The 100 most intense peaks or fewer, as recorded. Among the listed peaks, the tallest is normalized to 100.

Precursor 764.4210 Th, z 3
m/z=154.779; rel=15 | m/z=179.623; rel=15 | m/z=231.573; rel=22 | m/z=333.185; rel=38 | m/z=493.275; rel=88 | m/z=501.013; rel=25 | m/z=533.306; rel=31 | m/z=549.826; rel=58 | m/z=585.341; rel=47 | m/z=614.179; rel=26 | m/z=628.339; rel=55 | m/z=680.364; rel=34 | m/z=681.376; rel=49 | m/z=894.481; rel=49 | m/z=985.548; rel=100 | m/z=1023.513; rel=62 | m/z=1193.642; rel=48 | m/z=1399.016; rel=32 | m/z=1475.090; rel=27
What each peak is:
- y3 +TGR, 333.185
- y5 +SI, 533.306
- y6 +F, 680.364
- y8 +DV, 894.481
- y9 +E, 1023.513
- b5, 628.339
- b8 +PFL, 985.548
- b8^2+, 493.275
- b9^2+ +L, 549.826
- b10^2+ +A, 585.341
Proposed peptides:
  RQTELPFLLAVEDVFSITGR 90%
PTMs: none | Formula: C104H167N27O31 | Calculated mass: 2290.2321 Da | Share of listed intensity explained: 69% | Backbone bonds with an ion: 9 of 19

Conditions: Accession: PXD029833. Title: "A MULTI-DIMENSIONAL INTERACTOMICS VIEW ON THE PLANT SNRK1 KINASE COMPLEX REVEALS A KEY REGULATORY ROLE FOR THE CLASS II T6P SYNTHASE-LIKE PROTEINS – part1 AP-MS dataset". The sample material stems from Arabidopsis thaliana. The protein sample was treated with trypsin for digestion.